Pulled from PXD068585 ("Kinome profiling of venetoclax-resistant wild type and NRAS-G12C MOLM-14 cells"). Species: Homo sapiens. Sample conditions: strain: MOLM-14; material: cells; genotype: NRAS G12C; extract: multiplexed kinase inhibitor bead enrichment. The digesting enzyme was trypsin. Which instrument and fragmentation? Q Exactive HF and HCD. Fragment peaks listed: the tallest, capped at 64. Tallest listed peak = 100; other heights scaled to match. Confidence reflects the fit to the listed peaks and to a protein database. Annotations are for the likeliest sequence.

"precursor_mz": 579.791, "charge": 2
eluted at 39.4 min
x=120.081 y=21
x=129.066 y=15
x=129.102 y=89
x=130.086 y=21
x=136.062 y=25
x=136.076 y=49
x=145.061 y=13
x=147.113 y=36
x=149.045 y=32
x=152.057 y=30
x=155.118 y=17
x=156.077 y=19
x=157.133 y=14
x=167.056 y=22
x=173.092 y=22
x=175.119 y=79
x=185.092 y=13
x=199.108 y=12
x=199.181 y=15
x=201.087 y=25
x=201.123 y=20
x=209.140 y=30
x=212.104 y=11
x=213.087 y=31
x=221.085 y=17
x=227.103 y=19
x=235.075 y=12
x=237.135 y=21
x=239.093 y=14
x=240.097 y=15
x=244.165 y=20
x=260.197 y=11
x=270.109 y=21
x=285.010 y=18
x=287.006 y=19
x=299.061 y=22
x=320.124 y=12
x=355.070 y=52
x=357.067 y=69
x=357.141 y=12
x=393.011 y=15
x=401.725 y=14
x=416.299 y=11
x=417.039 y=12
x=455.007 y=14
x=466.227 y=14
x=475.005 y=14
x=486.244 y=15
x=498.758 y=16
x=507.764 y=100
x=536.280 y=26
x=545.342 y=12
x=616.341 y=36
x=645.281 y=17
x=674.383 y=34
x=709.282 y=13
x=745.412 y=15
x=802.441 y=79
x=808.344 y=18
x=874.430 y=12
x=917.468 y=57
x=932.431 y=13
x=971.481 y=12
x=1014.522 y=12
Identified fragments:
y1: 175.12
y3: 416.30
y4: 545.34
y5: 674.38
y7: 802.44
y7^2+: 401.73
y8: 917.47
y9: 1014.52
y9^2+: 507.76
y10^2+: 536.28
b2: 145.06
b4: 357.14
y9-H2O^2+: 498.76
GPD internal: 270.11
Top hit: SGPDGAEEIKR - secure
Modified residues: none; Formula: C47H79N15O19; Matched intensity: 30%; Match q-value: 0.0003; From protein: Ribosomal protein S6 kinase alpha-1 (RPS6KA1, Q15418); Location: 307-317; Protein's organism: Homo sapiens; Specificity: one end was not made by the enzyme; Order not shown by the fragments: G5-A6, I9-K10